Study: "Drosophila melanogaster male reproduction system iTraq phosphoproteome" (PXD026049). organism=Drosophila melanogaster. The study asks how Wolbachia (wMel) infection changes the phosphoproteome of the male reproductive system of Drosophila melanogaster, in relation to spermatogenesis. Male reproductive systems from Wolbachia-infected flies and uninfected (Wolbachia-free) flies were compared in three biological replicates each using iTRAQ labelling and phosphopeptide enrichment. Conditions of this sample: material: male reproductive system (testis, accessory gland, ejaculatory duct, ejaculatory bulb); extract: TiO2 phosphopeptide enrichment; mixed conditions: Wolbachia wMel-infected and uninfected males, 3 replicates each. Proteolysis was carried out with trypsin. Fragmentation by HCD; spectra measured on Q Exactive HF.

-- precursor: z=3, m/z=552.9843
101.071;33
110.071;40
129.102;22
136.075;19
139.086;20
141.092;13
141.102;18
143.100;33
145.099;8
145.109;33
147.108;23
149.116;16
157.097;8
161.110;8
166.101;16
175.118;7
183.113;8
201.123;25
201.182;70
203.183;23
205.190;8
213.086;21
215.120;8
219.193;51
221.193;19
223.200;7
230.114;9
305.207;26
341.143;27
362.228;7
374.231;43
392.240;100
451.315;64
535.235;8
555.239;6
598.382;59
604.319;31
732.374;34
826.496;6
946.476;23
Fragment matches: 101.071 (Imm-Q); 305.207 (tag ion); 341.143 (int PDQ); 392.240 (b1); 451.315 (y1); 555.239 (int PDQVD); 598.382 (y2); 604.319 (b3); 732.374 (b4); 826.496 (y4); 946.476 (b6)
Putative peptide: (itraq8)-SPDQVDIFK(itraq8) (0.99)
Mods: an iTRAQ 8-plex tag on the N-terminus and an iTRAQ 8-plex tag on K9 | Matched intensity: 41% | Bonds covered: 7 of 8 | Precursor neutral mass: 1655.931 Da | Order not shown by the fragments: P2-D3